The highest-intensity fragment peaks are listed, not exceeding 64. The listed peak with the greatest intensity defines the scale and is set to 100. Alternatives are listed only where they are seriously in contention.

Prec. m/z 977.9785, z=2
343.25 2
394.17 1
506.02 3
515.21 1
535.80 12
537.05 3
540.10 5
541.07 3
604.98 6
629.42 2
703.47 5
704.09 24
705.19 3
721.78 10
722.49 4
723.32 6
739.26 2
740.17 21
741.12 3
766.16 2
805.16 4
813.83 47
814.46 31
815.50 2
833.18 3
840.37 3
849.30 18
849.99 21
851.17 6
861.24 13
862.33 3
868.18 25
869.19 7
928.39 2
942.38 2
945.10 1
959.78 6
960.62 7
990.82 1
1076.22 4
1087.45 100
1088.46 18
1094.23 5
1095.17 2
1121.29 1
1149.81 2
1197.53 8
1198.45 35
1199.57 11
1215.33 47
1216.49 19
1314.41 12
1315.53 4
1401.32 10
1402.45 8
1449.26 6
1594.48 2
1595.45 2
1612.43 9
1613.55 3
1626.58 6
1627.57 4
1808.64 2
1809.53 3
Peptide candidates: {"EQAPQSVQPEPEEYPVK": "99%"}
Modifications: none; Chemical formula: C86H131N21O31; Explained intensity: 61%; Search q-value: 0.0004; Species: Trichococcus patagoniensis
Labelled peaks:
506.02: y4
740.17: b7
741.12: b7 M+1
813.83: y14(2+)
849.30: y15(2+)
861.24: y7
862.33: y7 M+1
868.18: b8
869.19: b8 M+1
1076.22: b10-H2O
1087.45: y9
1088.46: y9 M+1
1094.23: b10
1095.17: b10 M+1
1215.33: y10
1216.49: y10 M+1
1314.41: y11
1315.53: y11 M+1
1401.32: y12
1402.45: y12 M+1
1594.48: b14-H2O
1595.45: b14-NH3
1612.43: b14
1613.55: b14 M+1
1626.58: y14
1627.57: y14 M+1

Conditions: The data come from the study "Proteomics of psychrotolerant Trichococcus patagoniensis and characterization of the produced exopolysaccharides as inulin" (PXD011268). Taxon: Trichococcus patagoniensis. Sample details: strain: DSM 18806T; material: cells; treatment: growth at 30 °C; extract: French press lysate, in-gel tryptic digest; fraction: gel slice b. Proteins were cut into peptides with trypsin. The instrument in this experiment was LTQ Orbitrap; ions were fragmented by CID. Fragment tolerance: 0.5 m/z.